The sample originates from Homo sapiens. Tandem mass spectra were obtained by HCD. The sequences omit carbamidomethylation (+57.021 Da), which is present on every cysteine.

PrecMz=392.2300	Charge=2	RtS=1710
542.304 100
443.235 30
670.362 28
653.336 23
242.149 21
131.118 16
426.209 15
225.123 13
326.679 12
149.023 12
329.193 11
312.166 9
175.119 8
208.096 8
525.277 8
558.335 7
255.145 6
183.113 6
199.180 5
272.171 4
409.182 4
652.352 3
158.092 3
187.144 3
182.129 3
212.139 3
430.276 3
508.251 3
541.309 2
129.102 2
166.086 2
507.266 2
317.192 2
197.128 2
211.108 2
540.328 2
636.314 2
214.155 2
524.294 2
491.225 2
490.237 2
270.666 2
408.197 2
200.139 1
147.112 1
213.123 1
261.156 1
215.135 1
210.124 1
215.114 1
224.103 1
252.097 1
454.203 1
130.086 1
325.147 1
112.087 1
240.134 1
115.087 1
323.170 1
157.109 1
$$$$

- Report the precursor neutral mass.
  The expression (m/z − 1.00728) × 2 evaluates to 782.445 Da.

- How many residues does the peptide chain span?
  The peptide is 7 residues long.

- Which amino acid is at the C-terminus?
  Arginine [R].

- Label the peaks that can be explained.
  175.119 y1 +R; 272.171 y2 +P; 329.193 y3 +G; 443.235 y4 +N; 542.304 y5 +V; 670.362 y6 +Q; 242.149 b2 +IQ; 157.109 y1-H2O; 158.092 y1-NH3; 255.145 y2-NH3; 312.166 y3-NH3; 426.209 y4-NH3; 525.277 y5-NH3; 653.336 y6-NH3; 225.123 b2-NH3; 214.155 a2; 112.087 R-NH3 immonium

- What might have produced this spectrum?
  1. IQVNGPR [0.90]

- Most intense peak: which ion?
  What appears at m/z 542.304 is y5, namely the last 5 residues (VNGPR), charge 1+.

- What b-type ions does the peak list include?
  b2.

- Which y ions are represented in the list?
  y1, y2, y3, y4, y5 and y6.